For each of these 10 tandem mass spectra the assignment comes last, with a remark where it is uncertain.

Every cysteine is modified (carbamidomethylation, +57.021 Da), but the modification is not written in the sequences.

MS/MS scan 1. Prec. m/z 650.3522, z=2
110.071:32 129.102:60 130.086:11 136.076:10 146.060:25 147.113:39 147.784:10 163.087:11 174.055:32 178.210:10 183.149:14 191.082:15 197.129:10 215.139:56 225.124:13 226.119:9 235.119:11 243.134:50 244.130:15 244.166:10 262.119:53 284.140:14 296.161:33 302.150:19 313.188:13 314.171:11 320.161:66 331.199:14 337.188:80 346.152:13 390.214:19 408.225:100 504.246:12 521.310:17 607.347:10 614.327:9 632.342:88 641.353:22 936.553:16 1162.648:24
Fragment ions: -
Candidates, best first: no reliable match

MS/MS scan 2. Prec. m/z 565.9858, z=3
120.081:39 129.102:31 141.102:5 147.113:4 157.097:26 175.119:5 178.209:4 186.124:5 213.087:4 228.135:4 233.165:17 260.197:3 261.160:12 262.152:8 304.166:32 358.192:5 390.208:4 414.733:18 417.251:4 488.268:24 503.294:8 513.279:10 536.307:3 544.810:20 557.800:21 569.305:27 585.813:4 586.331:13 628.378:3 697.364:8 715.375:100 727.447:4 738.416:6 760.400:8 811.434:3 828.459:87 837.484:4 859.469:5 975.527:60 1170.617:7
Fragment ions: -
Candidates, best first: not identified

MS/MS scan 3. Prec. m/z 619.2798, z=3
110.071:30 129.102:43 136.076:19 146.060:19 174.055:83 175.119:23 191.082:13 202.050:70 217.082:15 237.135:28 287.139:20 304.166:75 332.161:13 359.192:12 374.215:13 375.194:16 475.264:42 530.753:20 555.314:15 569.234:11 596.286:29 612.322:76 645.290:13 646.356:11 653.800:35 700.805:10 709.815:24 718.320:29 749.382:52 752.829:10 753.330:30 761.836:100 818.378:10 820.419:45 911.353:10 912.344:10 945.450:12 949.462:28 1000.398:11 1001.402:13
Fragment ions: -
Candidates, best first: unidentified

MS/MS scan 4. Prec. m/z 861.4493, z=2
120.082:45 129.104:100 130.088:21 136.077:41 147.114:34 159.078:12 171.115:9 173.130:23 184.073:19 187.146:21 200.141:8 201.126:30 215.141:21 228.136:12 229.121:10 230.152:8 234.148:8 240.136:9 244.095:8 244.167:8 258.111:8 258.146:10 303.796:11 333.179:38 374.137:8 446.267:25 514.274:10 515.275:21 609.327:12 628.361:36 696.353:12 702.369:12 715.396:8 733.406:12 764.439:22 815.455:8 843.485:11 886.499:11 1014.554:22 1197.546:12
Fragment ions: -
Candidates, best first: no reliable match

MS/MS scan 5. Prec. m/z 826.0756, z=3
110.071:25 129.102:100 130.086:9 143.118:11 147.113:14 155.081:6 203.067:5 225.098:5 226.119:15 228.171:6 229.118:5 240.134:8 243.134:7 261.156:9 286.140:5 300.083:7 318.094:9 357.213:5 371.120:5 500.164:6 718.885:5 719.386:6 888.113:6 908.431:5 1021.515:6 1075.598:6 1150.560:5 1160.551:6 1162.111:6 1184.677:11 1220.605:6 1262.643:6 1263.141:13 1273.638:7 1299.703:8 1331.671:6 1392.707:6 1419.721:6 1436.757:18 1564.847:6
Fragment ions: -
Candidates, best first: no peptide assigned

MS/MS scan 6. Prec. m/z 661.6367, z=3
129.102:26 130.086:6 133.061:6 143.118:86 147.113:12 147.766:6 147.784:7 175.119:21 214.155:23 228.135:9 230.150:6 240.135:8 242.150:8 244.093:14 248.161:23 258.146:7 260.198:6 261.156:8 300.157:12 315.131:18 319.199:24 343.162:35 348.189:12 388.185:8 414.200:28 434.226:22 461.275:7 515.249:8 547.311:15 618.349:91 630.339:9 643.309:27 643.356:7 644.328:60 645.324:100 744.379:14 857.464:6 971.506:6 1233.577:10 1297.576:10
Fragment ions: -
Candidates, best first: unknown

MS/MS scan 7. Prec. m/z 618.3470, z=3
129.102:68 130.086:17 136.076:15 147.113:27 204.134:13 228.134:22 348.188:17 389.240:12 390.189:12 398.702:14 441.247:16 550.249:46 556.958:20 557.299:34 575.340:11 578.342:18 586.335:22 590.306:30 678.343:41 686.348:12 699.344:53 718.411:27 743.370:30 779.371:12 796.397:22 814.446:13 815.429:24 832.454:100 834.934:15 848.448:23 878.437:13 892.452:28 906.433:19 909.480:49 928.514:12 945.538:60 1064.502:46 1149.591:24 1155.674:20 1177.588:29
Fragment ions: -
Candidates, best first: unidentified

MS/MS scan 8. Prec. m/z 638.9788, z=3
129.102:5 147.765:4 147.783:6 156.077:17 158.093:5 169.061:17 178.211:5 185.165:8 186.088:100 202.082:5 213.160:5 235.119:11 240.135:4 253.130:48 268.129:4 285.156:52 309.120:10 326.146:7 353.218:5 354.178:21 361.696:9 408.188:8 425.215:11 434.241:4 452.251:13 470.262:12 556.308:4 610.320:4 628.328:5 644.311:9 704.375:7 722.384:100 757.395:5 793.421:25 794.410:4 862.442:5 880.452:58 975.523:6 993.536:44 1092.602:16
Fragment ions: 156.077 -> y1+ +H, 253.130 -> y2+ +P, 354.178 -> y3+ +T, 722.384 -> y7+, 361.696 -> y7++, 793.421 -> y8+ +A, 235.119 -> y2-H2O+, 704.375 -> y7-H2O+, 862.442 -> y9-H3PO4+, 975.523 -> y10-H3PO4+, 285.156 -> internal GQV, 470.262 -> internal PGTIT, 794.410 -> y8+ M+1
Candidates, best first:
1) (+42.01)-DIERGQVLS(+79.97)APGTITPH at M+2 95%

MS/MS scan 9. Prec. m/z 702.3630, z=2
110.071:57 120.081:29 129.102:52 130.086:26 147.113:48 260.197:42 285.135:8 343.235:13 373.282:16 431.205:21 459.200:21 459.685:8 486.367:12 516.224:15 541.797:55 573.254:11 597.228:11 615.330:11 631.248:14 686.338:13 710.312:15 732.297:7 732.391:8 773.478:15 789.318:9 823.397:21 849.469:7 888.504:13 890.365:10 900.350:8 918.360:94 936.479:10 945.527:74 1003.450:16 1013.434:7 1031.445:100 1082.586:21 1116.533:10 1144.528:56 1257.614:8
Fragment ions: -
Candidates, best first: no peptide assigned

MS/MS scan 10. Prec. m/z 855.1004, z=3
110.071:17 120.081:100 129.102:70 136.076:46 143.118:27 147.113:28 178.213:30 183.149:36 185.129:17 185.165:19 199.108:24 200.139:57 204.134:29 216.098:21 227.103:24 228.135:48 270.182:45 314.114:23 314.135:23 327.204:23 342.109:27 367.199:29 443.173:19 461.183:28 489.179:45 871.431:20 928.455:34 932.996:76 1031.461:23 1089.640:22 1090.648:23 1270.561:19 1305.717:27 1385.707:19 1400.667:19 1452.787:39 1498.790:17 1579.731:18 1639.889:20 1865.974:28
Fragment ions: -
Candidates, best first: unidentified

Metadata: Organism(s): Borreliella burgdorferi.